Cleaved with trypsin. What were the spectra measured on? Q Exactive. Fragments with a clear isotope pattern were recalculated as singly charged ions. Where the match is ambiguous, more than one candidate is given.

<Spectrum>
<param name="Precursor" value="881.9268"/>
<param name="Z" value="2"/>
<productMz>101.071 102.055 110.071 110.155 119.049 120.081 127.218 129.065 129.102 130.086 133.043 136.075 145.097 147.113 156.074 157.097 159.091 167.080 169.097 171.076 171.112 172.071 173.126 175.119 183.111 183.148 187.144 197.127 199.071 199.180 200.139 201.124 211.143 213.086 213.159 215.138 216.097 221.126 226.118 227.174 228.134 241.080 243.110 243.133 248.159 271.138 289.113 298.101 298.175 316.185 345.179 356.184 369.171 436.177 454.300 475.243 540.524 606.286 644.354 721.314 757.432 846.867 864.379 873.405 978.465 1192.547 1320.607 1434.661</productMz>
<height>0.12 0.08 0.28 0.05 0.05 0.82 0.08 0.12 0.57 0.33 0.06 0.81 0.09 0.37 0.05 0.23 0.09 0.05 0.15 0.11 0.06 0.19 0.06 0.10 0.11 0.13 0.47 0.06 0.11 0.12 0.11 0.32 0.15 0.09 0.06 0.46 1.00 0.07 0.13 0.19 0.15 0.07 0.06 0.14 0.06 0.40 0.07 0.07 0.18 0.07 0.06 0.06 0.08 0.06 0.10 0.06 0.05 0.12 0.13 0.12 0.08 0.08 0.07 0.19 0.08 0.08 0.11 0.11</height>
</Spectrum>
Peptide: TNINGAMNLIDAC[Carbamidomethyl]IDK, probability 0.90
Elemental formula: C72H123N21O26S2
Monoisotopic mass: 1761.8390 Da
Share of listed intensity explained: 28%
Bond coverage: 7 of 15
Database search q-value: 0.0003
Matched peaks: {"y1+": 147.113, "y5+": 606.286, "y6+": 721.314, "y10+": 1192.547, "y12+": 1320.607, "y13+": 1434.661, "b2+": 216.097, "y1-H2O+": 129.102, "y1-NH3+": 130.086, "b2-NH3+": 199.071, "prec-NH3++": 873.405, "imm C(cam)": 133.043}